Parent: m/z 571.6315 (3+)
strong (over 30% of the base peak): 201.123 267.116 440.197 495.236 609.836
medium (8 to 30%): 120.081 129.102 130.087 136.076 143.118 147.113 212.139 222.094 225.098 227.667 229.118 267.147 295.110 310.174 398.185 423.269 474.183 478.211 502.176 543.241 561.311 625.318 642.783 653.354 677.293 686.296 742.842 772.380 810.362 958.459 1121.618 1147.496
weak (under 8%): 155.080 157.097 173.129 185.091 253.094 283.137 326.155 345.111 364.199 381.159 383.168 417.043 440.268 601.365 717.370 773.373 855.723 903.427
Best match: MYLSPPSIHC[Carbamidomethyl]LGPIK
Probability correct: 90%
Not ruled out: none close
Mods: carbamidomethylation on C10
Elemental formula: C78H125N19O20S2
Cleavages seen: 5 of 14
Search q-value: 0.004
From protein: Vam6/Vps39-like protein (VPS39, Q96JC1)
Observed mass: 1711.873 Da
Order not fixed by the main ion series: M1-Y2, P6-I14
Annotation: 147.11 = y1 +K; 1121.62 = y10; 561.31 = y10²⁺; 609.84 = y11²⁺ +P; 653.35 = y12²⁺ +S; 295.11 = b2 +MY; 495.24 = b4 +LS; 129.10 = y1-H2O; 130.09 = y1-NH3; 267.12 = a2; 136.08 = Imm-Y
Probable second peptide in the scan: DLISHDEMFSDIYK/3 at m/z 571.60, with 229.12 = b2; 310.17 = y2; 625.32 = y5; 810.36 = b7; 903.43 = y7; 1147.50 = y9

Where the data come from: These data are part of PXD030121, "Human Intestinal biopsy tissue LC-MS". In terms of species, the sample is from Homo sapiens. Experimental condition: material: colon biopsy tissue; clinical group: severe ulcerative colitis; treatment: none (no infliximab history). The enzyme used for digestion was trypsin. Instrument used: Orbitrap Exploris 480. Fragmentation used: HCD.